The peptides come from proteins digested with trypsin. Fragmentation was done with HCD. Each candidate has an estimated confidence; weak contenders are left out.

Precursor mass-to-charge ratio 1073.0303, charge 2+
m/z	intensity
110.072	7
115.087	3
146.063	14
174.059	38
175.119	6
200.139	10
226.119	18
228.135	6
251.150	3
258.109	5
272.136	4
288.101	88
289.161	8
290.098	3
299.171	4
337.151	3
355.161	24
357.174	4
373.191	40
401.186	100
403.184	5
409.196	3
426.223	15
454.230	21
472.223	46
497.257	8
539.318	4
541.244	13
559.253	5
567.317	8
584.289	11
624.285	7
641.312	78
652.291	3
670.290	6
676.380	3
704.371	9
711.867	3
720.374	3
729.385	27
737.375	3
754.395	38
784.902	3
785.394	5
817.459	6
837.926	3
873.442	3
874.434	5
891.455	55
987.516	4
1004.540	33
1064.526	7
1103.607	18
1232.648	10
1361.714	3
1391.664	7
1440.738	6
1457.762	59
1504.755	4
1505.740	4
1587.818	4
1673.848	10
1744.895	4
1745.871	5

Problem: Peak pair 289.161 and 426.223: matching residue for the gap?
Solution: Observed 137.062, residue mass 137.059, matched to histidine (H).

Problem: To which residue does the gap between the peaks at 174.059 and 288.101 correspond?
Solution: The observed gap, 114.042, agrees with the residue mass of asparagine (N), 114.043.

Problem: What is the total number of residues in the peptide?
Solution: Length: 19 residues.

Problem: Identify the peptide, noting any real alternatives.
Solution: [Acetyl]-MNLASEPQEVLHIGSAHNR, confident, 99%

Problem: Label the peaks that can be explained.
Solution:
immonium H: 110.072
a1: 146.063
b1: 174.059
y1: 175.119
NL-CO internal: 200.139
PQ internal: 226.119
NL internal: 228.135
LH internal: 251.150
QE internal: 258.109
y2-NH3: 272.136
b2: 288.101
y2: 289.161
NLA internal: 299.171
EPQ-H2O internal: 337.151
EPQ internal: 355.161
QEV internal: 357.174
a3: 373.191
b3: 401.186
y3-NH3: 409.196
y3: 426.223
PQEV internal: 454.230
b4: 472.223
y4: 497.257
b5-H2O: 541.244
b5: 559.253
PQEVL internal: 567.317
y5: 584.289
y6-NH3: 624.285
y6: 641.312
b6-H2O: 670.290
PQEVLH internal: 704.371
y13-H2O^2: 720.374
y13^2: 729.385
y7-NH3: 737.375
y7: 754.395
y14-H2O^2: 784.902
y14-NH3^2: 785.394
y8-H2O: 873.442
y8-NH3: 874.434
y8: 891.455
y9-NH3: 987.516
y9: 1004.540
parent-NH3^2: 1064.526
y10: 1103.607
y11: 1232.648
b12: 1391.664
y13-NH3: 1440.738
y13: 1457.762
b13: 1504.755
y15: 1673.848